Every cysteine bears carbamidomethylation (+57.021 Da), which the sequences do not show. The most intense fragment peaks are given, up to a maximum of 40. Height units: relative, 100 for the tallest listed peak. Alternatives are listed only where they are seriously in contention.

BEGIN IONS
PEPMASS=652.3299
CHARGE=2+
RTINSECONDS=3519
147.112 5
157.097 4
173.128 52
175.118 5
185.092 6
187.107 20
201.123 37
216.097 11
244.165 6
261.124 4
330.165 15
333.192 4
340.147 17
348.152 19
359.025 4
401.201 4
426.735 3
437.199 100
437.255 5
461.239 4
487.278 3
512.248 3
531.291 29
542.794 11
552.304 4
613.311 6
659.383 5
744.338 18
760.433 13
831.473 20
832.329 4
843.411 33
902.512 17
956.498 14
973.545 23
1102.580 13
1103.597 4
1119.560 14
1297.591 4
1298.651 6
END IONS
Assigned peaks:
ion	m/z
y(1) +R	175.12
y(4) +HAE	512.25
y(5) +T	613.31
y(6) +M	744.34
y(7) +V	843.41
y(8) +I	956.50
y(9) +Y	1119.56
b(2) +SP	185.09
b(3) +Y	348.15
b(4) +I	461.24
a(2)	157.10
Proposed sequence: SPYIVMTHAER (confident)
Calculated monoisotopic mass: 1302.6391 Da; Matched intensity: 22%; Backbone bonds with an ion: 7 of 10; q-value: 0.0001; Species: Bdellovibrio bacteriovorus; Neutral mass: 1302.645 Da
Another precursor seems to contribute: SLEAAATKPTWK [z=2] - y(1) 147.11, b(2) 201.12, b(3) 330.17, y(2) 333.19, b(4) 401.20, y(4) 531.29, y(5) 659.38, y(6) 760.43, y(7) 831.47, y(8) 902.51, y(9) 973.55, y(10) 1102.58

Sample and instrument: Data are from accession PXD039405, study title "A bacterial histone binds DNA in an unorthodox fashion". Sample conditions: organism: Bdellovibrio bacteriovorus; material: cells; extract: whole cell extract; method: Q Exactive, HCD, 120 min gradient. The proteins were cleaved with trypsin. Dissociation method: HCD.